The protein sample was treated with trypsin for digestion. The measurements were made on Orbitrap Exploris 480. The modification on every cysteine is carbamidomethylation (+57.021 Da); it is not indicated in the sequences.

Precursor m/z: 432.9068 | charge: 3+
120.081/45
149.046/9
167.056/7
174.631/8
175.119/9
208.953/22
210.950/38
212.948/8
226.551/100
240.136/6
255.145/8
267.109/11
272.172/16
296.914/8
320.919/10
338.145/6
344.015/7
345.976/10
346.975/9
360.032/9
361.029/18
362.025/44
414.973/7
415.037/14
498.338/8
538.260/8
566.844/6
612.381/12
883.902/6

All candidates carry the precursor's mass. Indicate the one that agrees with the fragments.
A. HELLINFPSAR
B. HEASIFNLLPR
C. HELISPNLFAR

B, namely HEASIFNLLPR. Looking at matched b and y ions, we get 2 for A, 7 for B and 2 for C.

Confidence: near certain, 99%
Annotated peaks: 175.119 y1 +R, 272.172 y2 +P, 498.338 y4 +LL, 612.381 y5 +N, 267.109 b2 +HE, 338.145 b3 +A, 538.260 b5 +SI, 255.145 y2-NH3, 120.081 imm(F)